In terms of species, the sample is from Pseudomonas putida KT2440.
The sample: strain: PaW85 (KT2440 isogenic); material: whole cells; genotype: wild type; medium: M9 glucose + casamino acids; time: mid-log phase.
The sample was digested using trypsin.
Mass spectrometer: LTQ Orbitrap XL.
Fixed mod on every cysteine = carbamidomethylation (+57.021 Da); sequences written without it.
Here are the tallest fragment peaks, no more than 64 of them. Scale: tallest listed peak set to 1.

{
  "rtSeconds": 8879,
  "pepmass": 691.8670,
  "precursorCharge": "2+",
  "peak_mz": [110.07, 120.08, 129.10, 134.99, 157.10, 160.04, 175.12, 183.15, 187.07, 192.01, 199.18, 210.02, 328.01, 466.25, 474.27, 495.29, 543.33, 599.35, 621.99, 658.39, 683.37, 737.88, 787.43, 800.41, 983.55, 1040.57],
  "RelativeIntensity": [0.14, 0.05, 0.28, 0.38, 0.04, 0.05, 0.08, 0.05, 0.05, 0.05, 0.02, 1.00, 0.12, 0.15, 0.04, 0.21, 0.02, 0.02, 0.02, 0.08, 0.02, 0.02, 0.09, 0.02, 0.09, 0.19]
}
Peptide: GVGEGPVEAIVEAR
Match probability: 0.99
Modifications: none; Calculated mass: 1381.7201 Da; Matched intensity: 27%; Bond coverage: 7 of 13; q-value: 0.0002; Measured neutral mass: 1381.719 Da
Assigned peaks: a2 = 129.10, b2 = 157.10, y1 = 175.12, y4 = 474.27, y6 = 658.39, y7 = 787.43, y9 = 983.55, y10 = 1040.57